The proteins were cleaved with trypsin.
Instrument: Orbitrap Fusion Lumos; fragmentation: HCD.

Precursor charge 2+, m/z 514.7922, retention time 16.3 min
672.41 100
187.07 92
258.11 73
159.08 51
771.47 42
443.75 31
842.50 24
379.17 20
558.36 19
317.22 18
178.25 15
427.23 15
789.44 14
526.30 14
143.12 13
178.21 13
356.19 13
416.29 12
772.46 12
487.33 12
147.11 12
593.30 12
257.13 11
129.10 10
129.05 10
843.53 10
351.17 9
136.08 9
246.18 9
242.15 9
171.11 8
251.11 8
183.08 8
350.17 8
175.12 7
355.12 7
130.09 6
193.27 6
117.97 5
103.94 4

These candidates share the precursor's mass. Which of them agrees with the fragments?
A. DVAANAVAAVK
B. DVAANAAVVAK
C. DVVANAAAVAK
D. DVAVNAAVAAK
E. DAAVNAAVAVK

E, peptide DAAVNAAVAVK.

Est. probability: 0.99
Annotation:
129.10	y1-H2O+
130.09	y1-NH3+
143.12	internal AV-CO
147.11	y1+
159.08	a2+
171.11	internal AV
187.07	b2+
242.15	internal AAV
246.18	y2+
257.13	internal NAA
258.11	b3+
317.22	y3+
356.19	internal AAVN
416.29	y4+
487.33	y5+
558.36	y6+
672.41	y7+
771.47	y8+
842.50	y9+